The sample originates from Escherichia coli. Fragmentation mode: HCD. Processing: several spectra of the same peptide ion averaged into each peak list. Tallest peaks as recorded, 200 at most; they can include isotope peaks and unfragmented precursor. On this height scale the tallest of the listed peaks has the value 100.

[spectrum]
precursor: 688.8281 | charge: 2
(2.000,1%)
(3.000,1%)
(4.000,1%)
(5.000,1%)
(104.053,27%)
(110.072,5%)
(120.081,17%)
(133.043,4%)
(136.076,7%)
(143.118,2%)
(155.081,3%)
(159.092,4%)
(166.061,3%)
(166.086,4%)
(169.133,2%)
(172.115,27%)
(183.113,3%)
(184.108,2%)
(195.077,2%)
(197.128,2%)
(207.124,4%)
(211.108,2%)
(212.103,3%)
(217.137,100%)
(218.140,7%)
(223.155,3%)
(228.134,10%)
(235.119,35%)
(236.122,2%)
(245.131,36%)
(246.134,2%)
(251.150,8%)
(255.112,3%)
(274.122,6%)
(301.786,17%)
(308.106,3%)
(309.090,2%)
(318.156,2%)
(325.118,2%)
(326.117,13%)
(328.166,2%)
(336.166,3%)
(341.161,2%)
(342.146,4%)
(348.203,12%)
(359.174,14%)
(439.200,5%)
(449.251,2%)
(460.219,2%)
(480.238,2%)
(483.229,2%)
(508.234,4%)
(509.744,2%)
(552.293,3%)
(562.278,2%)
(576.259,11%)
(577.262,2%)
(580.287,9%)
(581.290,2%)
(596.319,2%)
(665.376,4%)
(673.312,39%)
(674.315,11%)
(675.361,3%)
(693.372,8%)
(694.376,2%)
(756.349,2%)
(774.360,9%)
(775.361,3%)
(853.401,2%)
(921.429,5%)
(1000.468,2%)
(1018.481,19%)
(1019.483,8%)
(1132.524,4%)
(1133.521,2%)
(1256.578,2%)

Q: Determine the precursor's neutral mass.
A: From (m/z − 1.00728) × 2 we get 1375.642 Da.

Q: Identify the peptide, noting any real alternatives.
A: MLNPFTPHIC[Carbamidomethyl]F
Conf.: 0.99

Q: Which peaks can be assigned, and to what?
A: Imm-M at 104.05, Imm-H at 110.07, Imm-F at 120.08, Imm-C(cam) at 133.04, y1 at 166.09, internal-NP-CO at 184.11, internal-PH-CO at 207.12, internal-NP at 212.10, a2 at 217.14, a2 iso1 at 218.14, internal-HI-CO at 223.16, internal-LN at 228.13, internal-PH at 235.12, internal-PH iso1 at 236.12, b2 at 245.13, b2 iso1 at 246.13, internal-HI at 251.15, internal-IC[Carbamidomethyl] at 274.12, y2-H2O at 308.11, internal-TPH-H2O at 318.16, y2 at 326.12, internal-TPH at 336.17, b3-H2O at 341.16, b3-NH3 at 342.15, internal-PHI at 348.20, b3 at 359.17, y3 at 439.20, internal-TPHI at 449.25, internal-NPFT at 460.22, internal-FTPH at 483.23, internal-PHIC[Carbamidomethyl] at 508.23, y8 2+ at 509.74, y4 at 576.26, y4 iso1 at 577.26, internal-PFTPH at 580.29, internal-PFTPH iso1 at 581.29, y5 at 673.31, y5 iso1 at 674.32, internal-PFTPHI at 693.37, internal-PFTPHI iso1 at 694.38, y6-H2O at 756.35, y6 at 774.36, y6 iso1 at 775.36, y7 at 921.43, y8-H2O at 1000.47, y8 at 1018.48, y8 iso1 at 1019.48, y9 at 1132.52, y9 iso1 at 1133.52

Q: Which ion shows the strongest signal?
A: The peak at m/z 217.137 comes from a2, that is, the first 2 residues (ML), charge 1+, minus CO.

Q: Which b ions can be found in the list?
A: b2 and b3.

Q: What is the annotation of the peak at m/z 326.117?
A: m/z 326.117: y2, the last 2 residues (CF), charge 1+.